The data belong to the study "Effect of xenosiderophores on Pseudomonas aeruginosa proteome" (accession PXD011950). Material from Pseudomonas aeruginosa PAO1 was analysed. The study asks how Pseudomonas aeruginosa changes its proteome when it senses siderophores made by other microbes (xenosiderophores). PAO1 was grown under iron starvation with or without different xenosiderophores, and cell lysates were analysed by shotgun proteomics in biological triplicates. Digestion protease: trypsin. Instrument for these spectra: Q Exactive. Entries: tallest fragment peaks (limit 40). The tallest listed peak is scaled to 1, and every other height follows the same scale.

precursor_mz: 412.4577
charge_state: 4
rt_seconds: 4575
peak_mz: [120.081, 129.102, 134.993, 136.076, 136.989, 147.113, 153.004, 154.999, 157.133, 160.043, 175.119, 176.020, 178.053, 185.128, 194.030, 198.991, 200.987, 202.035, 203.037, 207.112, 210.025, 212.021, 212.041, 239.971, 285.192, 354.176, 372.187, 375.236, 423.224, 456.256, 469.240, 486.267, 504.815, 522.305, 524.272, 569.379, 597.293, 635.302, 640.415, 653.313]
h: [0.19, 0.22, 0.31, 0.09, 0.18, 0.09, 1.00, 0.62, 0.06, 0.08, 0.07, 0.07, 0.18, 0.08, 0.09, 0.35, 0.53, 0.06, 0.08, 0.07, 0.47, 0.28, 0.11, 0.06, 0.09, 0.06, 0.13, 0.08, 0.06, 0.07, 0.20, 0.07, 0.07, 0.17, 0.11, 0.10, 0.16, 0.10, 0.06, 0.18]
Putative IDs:
1) IDEQNVTHLPMHGR, low
Observed mass: 1645.802 Da
Peak labels: y1 +R (175.119); y5 (597.293); y9++ (524.272)